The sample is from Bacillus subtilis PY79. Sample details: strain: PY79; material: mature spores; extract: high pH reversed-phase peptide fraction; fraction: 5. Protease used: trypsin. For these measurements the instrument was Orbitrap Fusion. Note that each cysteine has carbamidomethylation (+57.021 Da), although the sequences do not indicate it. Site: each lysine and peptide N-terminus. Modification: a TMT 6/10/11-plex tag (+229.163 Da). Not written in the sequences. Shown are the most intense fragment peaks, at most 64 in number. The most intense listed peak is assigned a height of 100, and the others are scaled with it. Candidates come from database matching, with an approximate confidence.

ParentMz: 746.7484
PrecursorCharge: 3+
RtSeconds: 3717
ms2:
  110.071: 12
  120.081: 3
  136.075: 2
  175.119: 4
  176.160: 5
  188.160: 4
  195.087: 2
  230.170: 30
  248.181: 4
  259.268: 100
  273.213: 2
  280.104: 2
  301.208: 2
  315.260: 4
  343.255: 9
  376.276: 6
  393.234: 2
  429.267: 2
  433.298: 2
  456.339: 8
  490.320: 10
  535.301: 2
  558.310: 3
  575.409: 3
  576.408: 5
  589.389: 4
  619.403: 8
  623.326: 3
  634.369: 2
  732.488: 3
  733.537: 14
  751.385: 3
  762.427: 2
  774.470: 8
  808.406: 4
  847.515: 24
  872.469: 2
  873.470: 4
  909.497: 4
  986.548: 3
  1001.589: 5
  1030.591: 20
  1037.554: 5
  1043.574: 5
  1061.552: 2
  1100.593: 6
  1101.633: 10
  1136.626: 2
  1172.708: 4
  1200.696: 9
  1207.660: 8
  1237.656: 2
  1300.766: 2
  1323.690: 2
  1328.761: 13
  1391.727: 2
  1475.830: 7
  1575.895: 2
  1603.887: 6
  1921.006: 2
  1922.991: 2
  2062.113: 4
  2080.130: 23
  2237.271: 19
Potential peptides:
- IIYLDPGHGGPDGGAVGGK - 99%
Chemical formula: C95[13C]8H162N24[15N]2O29
Monoisotopic mass: 2237.2210 Da
Share of listed intensity explained: 32%
Protein match: Germination-specific N-acetylmuramoyl-L-alanine amidase (cwlD, P50864)
Protein positions: 42-60
Species: Bacillus subtilis
Observed mass: 2237.223 Da
Residues the ladder does not order: P6-G7, P11-D12, G13-A15
Peak identities:
cleaved tag	230.17
b_5	847.52
imm. H	110.07
y_3	490.32
b_1	343.26
b_3	619.40
y_7	774.47
b_2	456.34
y_11	1100.59
y_1	376.28
b_7	1001.59
y_10	1043.57
a_1	315.26
y_4	589.39
y_9	986.55
b_4	732.49
y_12	1237.66
y_8-NH3	872.47
y_2	433.30
y_14	1391.73
imm. Y	136.08
Probably co-isolated: YTEQGPVGLLTDKK [z=3] - b_3 623.33, y_2 733.54, b_4 751.39, b_5 808.41, b_8 1061.55